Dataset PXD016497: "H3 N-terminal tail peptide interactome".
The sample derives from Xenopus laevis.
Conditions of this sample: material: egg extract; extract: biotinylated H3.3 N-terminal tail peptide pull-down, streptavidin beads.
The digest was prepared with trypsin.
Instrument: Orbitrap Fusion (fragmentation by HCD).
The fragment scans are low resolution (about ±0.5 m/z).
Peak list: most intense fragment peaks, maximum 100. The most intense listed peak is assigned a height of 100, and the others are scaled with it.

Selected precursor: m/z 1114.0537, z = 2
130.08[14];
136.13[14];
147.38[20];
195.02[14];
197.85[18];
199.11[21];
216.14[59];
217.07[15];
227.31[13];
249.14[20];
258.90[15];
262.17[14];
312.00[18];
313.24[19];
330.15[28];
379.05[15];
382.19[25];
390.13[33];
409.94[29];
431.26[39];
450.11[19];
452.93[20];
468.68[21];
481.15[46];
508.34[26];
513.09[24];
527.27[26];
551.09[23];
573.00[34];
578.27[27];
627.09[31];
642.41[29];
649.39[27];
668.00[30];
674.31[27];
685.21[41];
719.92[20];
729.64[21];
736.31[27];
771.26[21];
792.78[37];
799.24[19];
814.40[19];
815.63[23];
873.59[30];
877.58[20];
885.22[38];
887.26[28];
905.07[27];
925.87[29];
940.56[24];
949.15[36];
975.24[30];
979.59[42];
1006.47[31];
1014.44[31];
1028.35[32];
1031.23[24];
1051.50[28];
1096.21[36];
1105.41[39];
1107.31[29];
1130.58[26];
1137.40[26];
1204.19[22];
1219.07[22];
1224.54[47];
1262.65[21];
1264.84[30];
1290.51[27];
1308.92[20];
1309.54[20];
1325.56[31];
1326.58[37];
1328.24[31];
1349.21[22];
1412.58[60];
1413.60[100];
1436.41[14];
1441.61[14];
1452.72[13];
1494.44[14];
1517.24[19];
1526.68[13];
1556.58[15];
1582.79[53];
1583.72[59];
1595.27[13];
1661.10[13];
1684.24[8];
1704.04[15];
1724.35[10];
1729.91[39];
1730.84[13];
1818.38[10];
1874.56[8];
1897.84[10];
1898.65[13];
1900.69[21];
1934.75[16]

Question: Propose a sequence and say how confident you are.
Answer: QSNPAFGLSTSSQSVSAFGQVK [99%]

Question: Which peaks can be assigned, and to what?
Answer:
| m/z | ion |
|---|---|
| 1412.58 | y14 |
| 1583.72 | y16 isotope |
| 216.14 | b2 |
| 1582.79 | y16 |
| 1224.54 | y12 |
| 481.15 | b5-NH3 |
| 685.21 | b7-NH3 |
| 1105.41 | precursor-H2O++ |
| 431.26 | y4 |
| 1729.91 | y17 |
| 1006.47 | y20++ |
| 1325.56 | y13 |
| 330.15 | b3 |
| 736.31 | y7 |
| 578.27 | y5 |
| 649.39 | y6 |
| 674.31 | a7 |
| 1137.40 | y11 |
| 815.63 | b8 |
| 199.11 | b2-NH3 |
| 313.24 | b3-NH3 |
| 312.00 | b3-H2O |
| 130.08 | y1-NH3 |
| 1898.65 | y19 isotope |
| 1730.84 | y17 isotope |
| 1897.84 | y19 |

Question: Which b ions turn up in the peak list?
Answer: b2, b3 and b8.

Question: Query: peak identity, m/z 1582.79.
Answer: The peak at m/z 1582.79 comes from y16, that is, the last 16 residues (GLSTSSQSVSAFGQVK), charge 1+.

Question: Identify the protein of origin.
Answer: Germinal-center associated nuclear protein (mcm3ap.L, A0A1L8EWK2), residues 256 to 277.

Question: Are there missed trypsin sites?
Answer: It has none.